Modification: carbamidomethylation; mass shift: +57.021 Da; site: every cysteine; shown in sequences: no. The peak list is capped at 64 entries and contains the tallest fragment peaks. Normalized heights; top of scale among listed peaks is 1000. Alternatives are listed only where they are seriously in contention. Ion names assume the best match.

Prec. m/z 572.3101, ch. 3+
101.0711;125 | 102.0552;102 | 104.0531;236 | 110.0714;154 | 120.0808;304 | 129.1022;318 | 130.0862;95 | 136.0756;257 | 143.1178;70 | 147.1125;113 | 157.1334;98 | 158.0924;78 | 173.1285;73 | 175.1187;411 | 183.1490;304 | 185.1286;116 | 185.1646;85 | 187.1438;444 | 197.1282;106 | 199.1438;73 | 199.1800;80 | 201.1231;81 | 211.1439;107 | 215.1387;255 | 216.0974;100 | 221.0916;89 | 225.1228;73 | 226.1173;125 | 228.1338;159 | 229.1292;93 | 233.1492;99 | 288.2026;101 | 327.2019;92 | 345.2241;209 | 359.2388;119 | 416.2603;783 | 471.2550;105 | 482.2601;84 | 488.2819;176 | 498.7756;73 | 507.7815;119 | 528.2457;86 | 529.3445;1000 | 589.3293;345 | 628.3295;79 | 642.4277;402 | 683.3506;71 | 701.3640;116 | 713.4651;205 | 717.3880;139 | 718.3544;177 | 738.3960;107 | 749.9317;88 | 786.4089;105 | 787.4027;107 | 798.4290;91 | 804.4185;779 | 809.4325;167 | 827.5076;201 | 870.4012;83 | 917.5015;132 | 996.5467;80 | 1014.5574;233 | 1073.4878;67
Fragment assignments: 175.1187 y1, 288.2026 y2, 359.2388 y3, 488.2819 y4, 589.3293 y5, 717.3880 y6, 804.4185 y7, 917.5015 y8, 1014.5574 y9, 507.7815 y9 2+, 471.2550 b5, 701.3640 b7, 158.0924 y1-NH3, 786.4089 y7-H2O, 996.5467 y9-H2O, 498.7756 y9-H2O 2+, 226.1173 b3-H2O, 683.3506 b7-H2O, 327.2019 VQV internal, 101.0711 Imm-Q, 102.0552 Imm-E, 104.0531 Imm-M
What it could be:
  GSVQVVMPISQTEALR (prob. 99%)
Elemental formula: C73H127N21O24S; Matched intensity: 33%; Residues the ladder does not order: G1-V5, V6-M7

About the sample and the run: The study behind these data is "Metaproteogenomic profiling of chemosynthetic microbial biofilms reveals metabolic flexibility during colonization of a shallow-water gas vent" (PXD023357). Experimental condition: organism: microbial mat metagenome (Epsilon- and Gammaproteobacteria); material: filamentous microbial biofilm; setting: shallow-water marine gas vent, about 3 m depth; extract: total protein, Laemmli buffer and urea, in-gel trypsin digest; method: label-free nanoLC-MS/MS, C18, Q Exactive HF, data-dependent acquisition. Proteins were subjected to digestion with trypsin.